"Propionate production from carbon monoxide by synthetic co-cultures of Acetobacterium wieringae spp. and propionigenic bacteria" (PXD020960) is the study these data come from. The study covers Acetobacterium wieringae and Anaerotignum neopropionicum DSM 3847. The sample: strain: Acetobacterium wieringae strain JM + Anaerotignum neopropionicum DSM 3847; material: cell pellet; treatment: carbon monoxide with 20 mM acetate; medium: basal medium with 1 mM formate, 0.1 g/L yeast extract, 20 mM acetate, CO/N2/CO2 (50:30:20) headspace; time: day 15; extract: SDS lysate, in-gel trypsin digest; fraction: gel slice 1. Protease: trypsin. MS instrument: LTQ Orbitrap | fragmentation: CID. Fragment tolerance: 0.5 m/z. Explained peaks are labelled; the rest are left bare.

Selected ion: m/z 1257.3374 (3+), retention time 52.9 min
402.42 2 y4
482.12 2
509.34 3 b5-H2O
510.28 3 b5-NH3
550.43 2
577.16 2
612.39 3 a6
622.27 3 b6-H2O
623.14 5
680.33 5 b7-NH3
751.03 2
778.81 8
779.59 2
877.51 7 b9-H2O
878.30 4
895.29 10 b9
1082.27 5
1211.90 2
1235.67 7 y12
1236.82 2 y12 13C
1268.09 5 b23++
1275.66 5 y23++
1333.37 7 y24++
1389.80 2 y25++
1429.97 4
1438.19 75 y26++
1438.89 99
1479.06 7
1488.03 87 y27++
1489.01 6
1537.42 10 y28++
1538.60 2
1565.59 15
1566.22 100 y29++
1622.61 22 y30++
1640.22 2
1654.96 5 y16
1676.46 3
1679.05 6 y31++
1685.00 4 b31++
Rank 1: QGLDLIGVVPLDQNVFEYDAYGKPLVQLPADSPAK (prob. 90%)
Theoretical neutral mass: 3768.9614 Da | Matched intensity: 68%